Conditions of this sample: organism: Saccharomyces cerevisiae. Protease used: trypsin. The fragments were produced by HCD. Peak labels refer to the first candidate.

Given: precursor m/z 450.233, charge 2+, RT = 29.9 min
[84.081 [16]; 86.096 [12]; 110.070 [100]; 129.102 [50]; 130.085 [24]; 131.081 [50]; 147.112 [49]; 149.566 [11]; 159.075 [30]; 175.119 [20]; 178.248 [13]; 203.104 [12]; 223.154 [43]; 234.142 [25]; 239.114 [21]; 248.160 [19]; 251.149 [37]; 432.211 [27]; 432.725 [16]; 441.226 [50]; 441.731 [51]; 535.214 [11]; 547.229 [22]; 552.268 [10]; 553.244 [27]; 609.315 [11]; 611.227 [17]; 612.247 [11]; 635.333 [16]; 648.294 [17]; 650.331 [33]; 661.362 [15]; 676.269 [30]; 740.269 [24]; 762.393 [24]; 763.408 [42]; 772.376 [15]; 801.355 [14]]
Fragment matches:
84.081 → imm(K-NH3)
86.096 → imm(L/I)
110.070 → imm(H)
129.102 → y1-H2O
130.085 → y1-NH3
147.112 → y1
234.142 → y2
239.114 → b2
441.226 → p-H2O^2
441.731 → p-H2O^2+i
553.244 → b5
661.362 → y6
762.393 → y7
Putative peptide: HTAENLSK
Estimated confidence: 0.95
Mods: none
Calculated mass: 898.4508 Da
Intensity explained: 46%
Backbone bonds with an ion: 5 of 7
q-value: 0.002
Observed mass: 898.451 Da
Order not shown by the fragments: A3-N5